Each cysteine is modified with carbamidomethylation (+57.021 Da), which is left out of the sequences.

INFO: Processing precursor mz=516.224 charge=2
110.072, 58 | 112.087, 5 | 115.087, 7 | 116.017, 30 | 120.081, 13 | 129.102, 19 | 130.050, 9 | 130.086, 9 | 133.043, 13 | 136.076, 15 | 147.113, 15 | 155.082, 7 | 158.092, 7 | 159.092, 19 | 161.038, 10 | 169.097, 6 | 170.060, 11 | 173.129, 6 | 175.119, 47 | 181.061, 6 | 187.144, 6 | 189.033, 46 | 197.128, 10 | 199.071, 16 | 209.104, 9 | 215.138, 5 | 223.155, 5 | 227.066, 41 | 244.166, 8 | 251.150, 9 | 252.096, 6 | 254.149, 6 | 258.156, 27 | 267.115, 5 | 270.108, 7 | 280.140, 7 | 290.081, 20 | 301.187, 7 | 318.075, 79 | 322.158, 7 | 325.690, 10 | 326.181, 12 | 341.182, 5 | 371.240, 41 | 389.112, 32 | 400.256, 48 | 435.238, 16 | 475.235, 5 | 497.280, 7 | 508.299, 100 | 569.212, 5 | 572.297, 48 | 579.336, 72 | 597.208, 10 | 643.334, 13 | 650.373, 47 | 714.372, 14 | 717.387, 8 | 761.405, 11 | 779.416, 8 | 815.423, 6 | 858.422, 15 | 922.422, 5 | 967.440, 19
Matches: {"(fo)-CEAAHLM(ox)R": "fairly confident, 90%"}
Modifications: formylation on the N-terminus and oxidation on M7 | Elemental formula: C40H66N14O14S2 | Explained intensity: 61% | Residues the ladder does not order: none
Peak labels: 110.072: imm. H, 112.087: imm. R-NH3, 133.043: imm. C(cam), 158.092: y1-NH3+, 161.038: a1+, 175.119: y1+, 189.033: b1+, 258.156: y2-CH4SO+, 280.140: internal AAH, 290.081: a2+, 318.075: b2+, 322.158: y2+, 371.240: y3-CH4SO+, 389.112: b3+, 435.238: y3+, 508.299: y4-CH4SO+, 569.212: a5+, 572.297: y4+, 579.336: y5-CH4SO+, 597.208: b5+, 643.334: y5+, 650.373: y6-CH4SO+, 714.372: y6+, 779.416: y7-CH4SO+

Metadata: Organisms in this study: Spodoptera frugiperda and Trichoplusia ni. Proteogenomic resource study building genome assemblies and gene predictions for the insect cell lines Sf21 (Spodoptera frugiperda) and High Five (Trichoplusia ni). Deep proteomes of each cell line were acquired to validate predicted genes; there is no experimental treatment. Experimental condition: strain: Sf21; material: cells; extract: tryptic peptides, high pH reversed-phase prefractionated; method: MaxQuant Andromeda peak list, HCD FTMS. Proteolytic enzyme: trypsin. Multiply charged fragments may be listed at their singly charged m/z, since the data were charge-deconvoluted.